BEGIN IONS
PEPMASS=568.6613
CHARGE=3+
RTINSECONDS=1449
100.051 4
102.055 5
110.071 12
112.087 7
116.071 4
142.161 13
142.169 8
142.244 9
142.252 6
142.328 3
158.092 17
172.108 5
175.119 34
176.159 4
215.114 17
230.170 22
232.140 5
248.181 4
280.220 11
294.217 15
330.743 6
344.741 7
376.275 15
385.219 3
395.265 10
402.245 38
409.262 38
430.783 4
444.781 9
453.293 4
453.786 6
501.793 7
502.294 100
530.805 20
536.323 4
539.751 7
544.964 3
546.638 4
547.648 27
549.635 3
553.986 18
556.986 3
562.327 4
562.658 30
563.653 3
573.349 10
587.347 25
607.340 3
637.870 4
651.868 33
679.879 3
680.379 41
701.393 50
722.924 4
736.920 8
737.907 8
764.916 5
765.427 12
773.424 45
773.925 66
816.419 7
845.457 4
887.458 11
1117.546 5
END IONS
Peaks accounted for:
E immonium: 102.055
R-NH3 immonium: 112.087
y1-NH3: 158.092
y1: 175.119
y2-NH3: 215.114
whole tag: 230.170
y2: 232.140
b1^2: 294.217
b2^2: 344.741
y4-NH3: 385.219
y4: 402.245
b3^2: 409.262
b4^2: 444.781
b5^2: 502.294
b6^2: 530.805
parent-H2O^3: 562.658
b7^2: 587.347
b8^2: 651.868
b9^2: 680.379
y7: 701.393
b10^2: 736.920
b11^2: 765.427
y8: 816.419
y9: 887.458
y11: 1117.546
Candidate: [TMT6plex]-K[TMT6plex]TEADGLEGLGR
How sure: 99%
Elemental formula: C67[13C]8H128N18[15N]2O24
Theoretical neutral mass: 1702.9619 Da
Mass error: +0.1 ppm
Share of listed intensity explained: 61%
Cleavages seen: 11 of 11
Source protein: HD domain-containing protein (DQK91_01920, A0A6P1ZL83)
Observed mass: 1702.962 Da

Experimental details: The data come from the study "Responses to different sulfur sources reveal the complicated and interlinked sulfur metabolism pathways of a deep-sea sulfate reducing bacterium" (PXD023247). Sample organism: Oceanidesulfovibrio marinus. The sample: run type: fraction series; strain: CS1; material: cells. Proteolysis: trypsin. Peptides were fragmented with HCD and the spectra were recorded on Q Exactive Plus.